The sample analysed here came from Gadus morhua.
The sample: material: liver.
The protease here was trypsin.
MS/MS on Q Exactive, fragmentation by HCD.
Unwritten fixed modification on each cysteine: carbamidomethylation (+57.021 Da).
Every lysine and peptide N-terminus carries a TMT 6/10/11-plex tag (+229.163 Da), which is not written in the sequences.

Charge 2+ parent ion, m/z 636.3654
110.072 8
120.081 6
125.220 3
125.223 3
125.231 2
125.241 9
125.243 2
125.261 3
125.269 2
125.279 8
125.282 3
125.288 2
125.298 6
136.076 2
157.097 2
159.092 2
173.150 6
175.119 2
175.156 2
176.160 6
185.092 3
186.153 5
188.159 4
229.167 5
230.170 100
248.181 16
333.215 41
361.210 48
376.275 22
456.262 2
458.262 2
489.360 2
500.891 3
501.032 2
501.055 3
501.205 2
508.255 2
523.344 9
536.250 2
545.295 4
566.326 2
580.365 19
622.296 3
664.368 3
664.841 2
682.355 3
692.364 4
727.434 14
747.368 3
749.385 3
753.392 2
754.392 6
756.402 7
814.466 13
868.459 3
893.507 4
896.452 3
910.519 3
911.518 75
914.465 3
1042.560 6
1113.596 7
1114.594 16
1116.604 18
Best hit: MPSFGFK
Posterior probability: 99%
Modified residues: only the fixed ones
Calculated mass: 1270.7150 Da
Precursor mass error: +1.0 ppm
Intensity explained: 66%
Cleavages seen: 6 of 6
Source protein: AHNAK nucleoprotein (A0A8C5BC92)
Species: Gadus morhua
Observed mass: 1270.716 Da
Order not shown by the fragments: none
Identified fragments:
110.072 8 ?
120.081 6 immonium F
125.220 3 ?
125.223 3 ?
125.231 2 ?
125.241 9 ?
125.243 2 ?
125.261 3 ?
125.269 2 ?
125.279 8 ?
125.282 3 ?
125.288 2 ?
125.298 6 ?
136.076 2 ?
157.097 2 int(PS-CO)
159.092 2 ?
173.150 6 ?
175.119 2 ?
175.156 2 ?
176.160 6 ?
185.092 3 int(PS)
186.153 5 ?
188.159 4 ?
229.167 5 ?
230.170 100 tag ion
248.181 16 ?
333.215 41 a1
361.210 48 b1
376.275 22 y1
456.262 2 y6++
458.262 2 b2
489.360 2 ?
500.891 3 ?
501.032 2 ?
501.055 3 ?
501.205 2 ?
508.255 2 ?
523.344 9 y2
536.250 2 int(PSFGF)
545.295 4 b3
566.326 2 ?
580.365 19 y3
622.296 3 ?
664.368 3 a4
664.841 2 ?
682.355 3 ?
692.364 4 b4
727.434 14 y4
747.368 3 ?
749.385 3 b5
753.392 2 ?
754.392 6 ?
756.402 7 ?
814.466 13 y5
868.459 3 a6
893.507 4 y6-H2O
896.452 3 b6
910.519 3 ?
911.518 75 y6
914.465 3 ?
1042.560 6 ?
1113.596 7 ?
1114.594 16 ?
1116.604 18 ?